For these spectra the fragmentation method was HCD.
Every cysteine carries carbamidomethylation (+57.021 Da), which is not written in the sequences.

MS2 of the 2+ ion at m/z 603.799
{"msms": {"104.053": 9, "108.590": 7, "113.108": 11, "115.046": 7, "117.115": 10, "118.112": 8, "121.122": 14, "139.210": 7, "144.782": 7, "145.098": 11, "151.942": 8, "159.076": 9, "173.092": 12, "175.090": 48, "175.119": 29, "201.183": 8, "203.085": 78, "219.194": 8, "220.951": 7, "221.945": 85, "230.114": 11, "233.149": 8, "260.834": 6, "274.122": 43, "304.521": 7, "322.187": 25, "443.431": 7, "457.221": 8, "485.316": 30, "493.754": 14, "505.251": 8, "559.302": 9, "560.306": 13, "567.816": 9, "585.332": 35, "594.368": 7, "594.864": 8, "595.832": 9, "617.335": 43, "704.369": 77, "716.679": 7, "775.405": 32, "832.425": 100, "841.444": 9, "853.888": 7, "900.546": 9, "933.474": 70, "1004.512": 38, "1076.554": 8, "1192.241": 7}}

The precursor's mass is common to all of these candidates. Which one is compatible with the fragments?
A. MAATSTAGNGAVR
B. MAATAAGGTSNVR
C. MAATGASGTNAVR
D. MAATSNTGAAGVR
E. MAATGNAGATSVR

Choice C (MAATGASGTNAVR).

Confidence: 99%
Ion assignments: 104.053 immonium M, 145.098 internal-AT-CO, 159.076 internal-TG, 173.092 internal-AT, 175.090 a2, 175.119 y1, 203.085 b2, 230.114 internal-ATG, 274.122 b3, 493.754 y11-H2O²⁺, 617.335 y6, 704.369 y7, 775.405 y8, 832.425 y9, 933.474 y10, 1004.512 y11